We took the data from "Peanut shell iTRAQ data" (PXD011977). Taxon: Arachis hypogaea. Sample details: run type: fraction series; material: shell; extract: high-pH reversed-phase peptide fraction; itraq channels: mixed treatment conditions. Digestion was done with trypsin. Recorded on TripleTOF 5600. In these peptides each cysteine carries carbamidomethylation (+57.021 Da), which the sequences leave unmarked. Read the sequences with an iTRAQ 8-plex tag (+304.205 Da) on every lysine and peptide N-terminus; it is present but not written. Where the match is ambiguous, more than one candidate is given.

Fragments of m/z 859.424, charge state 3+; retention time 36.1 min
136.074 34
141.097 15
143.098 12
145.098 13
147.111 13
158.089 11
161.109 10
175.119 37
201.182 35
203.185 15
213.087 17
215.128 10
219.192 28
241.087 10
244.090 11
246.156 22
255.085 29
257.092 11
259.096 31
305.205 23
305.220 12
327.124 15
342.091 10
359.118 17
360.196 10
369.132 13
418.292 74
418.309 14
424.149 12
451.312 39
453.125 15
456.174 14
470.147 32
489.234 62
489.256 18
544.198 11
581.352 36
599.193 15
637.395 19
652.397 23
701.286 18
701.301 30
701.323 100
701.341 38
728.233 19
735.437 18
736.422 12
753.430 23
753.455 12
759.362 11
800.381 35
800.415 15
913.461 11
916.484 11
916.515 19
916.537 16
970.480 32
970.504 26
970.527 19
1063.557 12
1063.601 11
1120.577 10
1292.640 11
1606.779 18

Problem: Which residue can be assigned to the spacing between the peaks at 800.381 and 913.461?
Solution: The match is leucine or isoleucine (L/I): gap 113.080, residue mass 113.084.

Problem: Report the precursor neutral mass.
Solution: That works out to 2575.250 Da: (m/z − 1.00728) × 3.

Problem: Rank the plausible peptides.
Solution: IYATYFGGDENAGLVPDNEAR - near certain

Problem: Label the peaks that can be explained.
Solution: imm(Y) (136.074), y(1) (175.119), internal-PD (213.087), internal-EN (244.090), y(2) (246.156), internal-DEN (359.118), b(1) (418.292), internal-PDNE (456.174), y(4) (489.234), b(2) (581.352), b(3) (652.397), y(6) (701.323), b(4)-H2O (735.437), b(4) (753.455), y(7) (800.381), y(8) (913.461), b(5) (916.515), y(9) (970.504), b(6) (1063.557), b(7) (1120.577), b(9) (1292.640), b(12) (1606.779)